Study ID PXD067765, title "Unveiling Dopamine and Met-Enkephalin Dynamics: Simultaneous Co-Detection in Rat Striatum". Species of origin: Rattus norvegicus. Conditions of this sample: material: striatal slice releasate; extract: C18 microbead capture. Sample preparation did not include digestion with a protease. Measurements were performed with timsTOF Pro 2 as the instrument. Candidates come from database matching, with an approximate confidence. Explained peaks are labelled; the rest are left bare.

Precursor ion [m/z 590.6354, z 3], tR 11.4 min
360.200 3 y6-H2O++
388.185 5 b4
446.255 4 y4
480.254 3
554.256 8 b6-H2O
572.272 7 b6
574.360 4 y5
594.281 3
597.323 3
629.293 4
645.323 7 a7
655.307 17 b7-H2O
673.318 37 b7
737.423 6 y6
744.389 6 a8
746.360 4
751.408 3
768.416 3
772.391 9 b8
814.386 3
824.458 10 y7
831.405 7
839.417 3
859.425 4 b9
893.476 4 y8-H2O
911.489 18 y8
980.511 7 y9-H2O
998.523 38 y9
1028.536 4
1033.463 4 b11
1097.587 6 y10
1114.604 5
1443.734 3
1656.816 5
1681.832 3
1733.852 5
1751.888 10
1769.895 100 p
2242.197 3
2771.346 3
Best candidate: SRGSPSTVSSSYKRSAL
Reliability: confident, 99%
Chemical formula: C73H124N24O27 | Calculated mass: 1768.9068 Da | Mass error: -12.6 ppm | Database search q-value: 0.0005 | Species: Rattus norvegicus | Observed mass: 1768.884 Da